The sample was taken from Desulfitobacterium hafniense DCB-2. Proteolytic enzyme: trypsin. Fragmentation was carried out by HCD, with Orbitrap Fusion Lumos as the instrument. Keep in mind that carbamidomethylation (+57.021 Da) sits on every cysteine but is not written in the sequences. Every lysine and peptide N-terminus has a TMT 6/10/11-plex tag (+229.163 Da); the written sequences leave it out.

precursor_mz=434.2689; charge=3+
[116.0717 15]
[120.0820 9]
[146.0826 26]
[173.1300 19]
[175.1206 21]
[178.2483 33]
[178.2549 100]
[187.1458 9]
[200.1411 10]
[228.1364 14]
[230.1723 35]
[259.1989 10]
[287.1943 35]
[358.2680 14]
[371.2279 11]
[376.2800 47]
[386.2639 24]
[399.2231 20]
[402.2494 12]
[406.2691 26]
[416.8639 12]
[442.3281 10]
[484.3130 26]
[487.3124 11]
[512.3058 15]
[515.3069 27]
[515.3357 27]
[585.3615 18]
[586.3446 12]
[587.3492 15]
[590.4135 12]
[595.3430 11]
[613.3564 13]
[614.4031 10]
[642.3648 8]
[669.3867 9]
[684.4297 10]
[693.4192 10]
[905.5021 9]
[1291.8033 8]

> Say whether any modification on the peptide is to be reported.
Nope.

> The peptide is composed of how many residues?
It has 10 residues.

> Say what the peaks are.
  287.1943 b1
  230.1723 cleaved tag
  515.3357 y4
  515.3069 b3
  386.2639 b2
  175.1206 y1
  358.2680 a2
  402.2494 y3
  586.3446 b4
  487.3124 a3
  259.1989 a1
  614.4031 y5
  669.3867 b5-H2O

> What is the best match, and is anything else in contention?
GVEATVINLR
Match confidence: 0.99
Runners-up: -

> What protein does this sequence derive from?
1-deoxy-D-xylulose-5-phosphate synthase (dxs, B8FQ45), residues 525 to 534.